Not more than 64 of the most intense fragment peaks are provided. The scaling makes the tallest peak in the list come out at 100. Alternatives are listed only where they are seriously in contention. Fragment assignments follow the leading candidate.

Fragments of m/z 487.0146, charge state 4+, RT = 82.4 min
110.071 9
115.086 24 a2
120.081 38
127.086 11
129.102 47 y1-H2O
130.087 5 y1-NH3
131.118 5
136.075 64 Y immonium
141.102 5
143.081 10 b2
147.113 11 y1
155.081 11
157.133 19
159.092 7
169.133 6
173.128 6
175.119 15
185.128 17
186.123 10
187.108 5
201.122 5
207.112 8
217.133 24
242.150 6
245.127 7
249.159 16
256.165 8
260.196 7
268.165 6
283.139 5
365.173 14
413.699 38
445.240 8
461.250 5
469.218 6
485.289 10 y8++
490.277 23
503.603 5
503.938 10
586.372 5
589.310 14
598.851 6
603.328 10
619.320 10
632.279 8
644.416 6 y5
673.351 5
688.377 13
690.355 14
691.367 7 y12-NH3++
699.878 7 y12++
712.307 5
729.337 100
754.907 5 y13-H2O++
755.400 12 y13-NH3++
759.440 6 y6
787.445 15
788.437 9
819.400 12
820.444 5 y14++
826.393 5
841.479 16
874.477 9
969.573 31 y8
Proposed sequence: AAYLQEN[Deamidated]GKPLDEVLRK
Estimated probability: 0.80
Could also be: none of these (prob. 0.20)

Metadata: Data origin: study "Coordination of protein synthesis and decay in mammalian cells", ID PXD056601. Sample source (organism): Mus musculus. Digestion of the proteins employed trypsin. The instrument was Orbitrap Exploris 480, and the fragmentation method was HCD.